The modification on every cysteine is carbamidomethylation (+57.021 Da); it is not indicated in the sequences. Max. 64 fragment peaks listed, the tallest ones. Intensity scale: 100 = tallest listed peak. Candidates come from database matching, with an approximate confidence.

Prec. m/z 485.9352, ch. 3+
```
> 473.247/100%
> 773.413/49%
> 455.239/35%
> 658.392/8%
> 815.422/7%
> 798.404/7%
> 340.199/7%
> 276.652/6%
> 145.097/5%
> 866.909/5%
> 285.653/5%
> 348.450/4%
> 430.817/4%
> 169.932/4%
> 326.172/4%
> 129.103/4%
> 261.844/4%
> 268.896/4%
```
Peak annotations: 658.392 y6+ | 773.413 y7+ +D | 473.247 b5+ | 285.653 b6++ +P | 798.404 b8+ +ID | 129.103 y1-H2O+ | 455.239 b5-H2O+ | 276.652 b6-H2O++ | 326.172 internal PID | 340.199 internal PNK
Rank 1: RGATSPIDTAPNKK
Estimated probability: 90%
Modifications: none | Molecular formula: C61H106N20O21 | Precursor error: -0.3 ppm | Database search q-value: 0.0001 | Protein: Zinc finger CCCH domain-containing protein 18 (LOC113501129, A0A7E5WBB9) | Location: 860-873 | Organism: Trichoplusia ni

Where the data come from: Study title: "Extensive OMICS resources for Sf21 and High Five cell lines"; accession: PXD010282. The study covers Spodoptera frugiperda and Trichoplusia ni. Experimental condition: strain: High Five; material: cells; extract: tryptic peptides, high pH reversed-phase prefractionated; method: MaxQuant Andromeda peak list, HCD FTMS. enzyme=trypsin. Note that fragments of known charge are reported as if singly charged.